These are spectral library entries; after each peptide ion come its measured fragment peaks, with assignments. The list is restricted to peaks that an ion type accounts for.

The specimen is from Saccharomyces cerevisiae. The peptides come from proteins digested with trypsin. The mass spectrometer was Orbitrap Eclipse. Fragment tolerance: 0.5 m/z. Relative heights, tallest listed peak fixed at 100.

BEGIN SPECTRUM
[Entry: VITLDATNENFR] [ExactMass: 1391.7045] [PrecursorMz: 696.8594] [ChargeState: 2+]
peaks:
213.3/5 (b2)
296.2/5 (b3-H2O)
314.1/6 (b3)
322.2/5 (y2)
409.3/6 (b4-H2O)
436.1/15 (y3)
437.3/5 (y3 iso1)
542.2/12 (b5)
565.3/13 (y4)
590.7/29 (y10++)
679.1/100 (y5)
688.3/77 (prec-H2O++)
688.8/43 (prec-NH3++)
780.4/16 (y6)
851.4/20 (y7)
957.4/7 (b9)
966.4/23 (y8)
1071.5/5 (b10)
1079.6/11 (y9)
1080.6/9 (y9 iso1)
1180.6/24 (y10)
1181.6/20 (y10 iso1)
END SPECTRUM
How sure: 0.99